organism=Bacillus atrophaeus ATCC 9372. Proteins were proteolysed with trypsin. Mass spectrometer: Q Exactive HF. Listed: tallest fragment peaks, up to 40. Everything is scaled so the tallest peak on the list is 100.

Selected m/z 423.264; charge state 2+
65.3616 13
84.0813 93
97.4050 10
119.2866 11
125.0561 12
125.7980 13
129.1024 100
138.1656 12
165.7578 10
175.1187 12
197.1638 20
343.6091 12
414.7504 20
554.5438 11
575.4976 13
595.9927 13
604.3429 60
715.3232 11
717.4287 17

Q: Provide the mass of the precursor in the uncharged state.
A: Take the m/z, subtract 1.00728, multiply what remains by 2, and you get 844.513 Da.

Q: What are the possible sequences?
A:
1) KISDKVR (0.98)

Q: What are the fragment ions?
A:
mz,ion
84.0813,imm(K-NH3)
604.3429,y5
414.7504,precursor-NH3++
717.4287,y6
175.1187,y1

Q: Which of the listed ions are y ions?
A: y1, y5 and y6.

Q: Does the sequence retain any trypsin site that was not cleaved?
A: 2, located after K1 and K5.

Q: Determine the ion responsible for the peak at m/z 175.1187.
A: The identity of the m/z 175.1187 peak is y1: the last residue (R), charge 1+.

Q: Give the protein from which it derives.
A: Lipoprotein (BATR1942_02175, A0ABN3Z653), residues 135 to 141.